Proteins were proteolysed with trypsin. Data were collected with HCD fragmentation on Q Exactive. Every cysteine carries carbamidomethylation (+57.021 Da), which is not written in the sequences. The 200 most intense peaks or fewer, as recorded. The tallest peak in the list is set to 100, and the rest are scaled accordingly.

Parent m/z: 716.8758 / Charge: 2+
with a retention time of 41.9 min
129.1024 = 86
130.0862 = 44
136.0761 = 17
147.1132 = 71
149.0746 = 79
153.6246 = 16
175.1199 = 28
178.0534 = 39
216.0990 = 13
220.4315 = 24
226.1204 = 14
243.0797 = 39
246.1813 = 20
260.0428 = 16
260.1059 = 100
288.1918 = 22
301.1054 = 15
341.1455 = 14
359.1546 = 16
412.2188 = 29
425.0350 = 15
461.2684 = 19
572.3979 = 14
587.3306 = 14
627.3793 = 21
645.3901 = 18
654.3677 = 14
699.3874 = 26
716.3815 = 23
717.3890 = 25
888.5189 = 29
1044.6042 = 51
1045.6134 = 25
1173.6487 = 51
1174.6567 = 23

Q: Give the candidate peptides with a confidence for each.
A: MQEGVDKLANTVK 99%

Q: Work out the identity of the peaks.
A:
m/z 147.1132: y1
m/z 246.1813: y2
m/z 461.2684: y4
m/z 645.3901: y6
m/z 888.5189: y8
m/z 1044.6042: y10
m/z 1173.6487: y11
m/z 587.3306: y11²⁺
m/z 260.1059: b2
m/z 129.1024: y1-H2O
m/z 130.0862: y1-NH3
m/z 627.3793: y6-H2O
m/z 243.0797: b2-NH3
m/z 216.0990: internal NT
m/z 1045.6134: y10 13C
m/z 1174.6567: y11 13C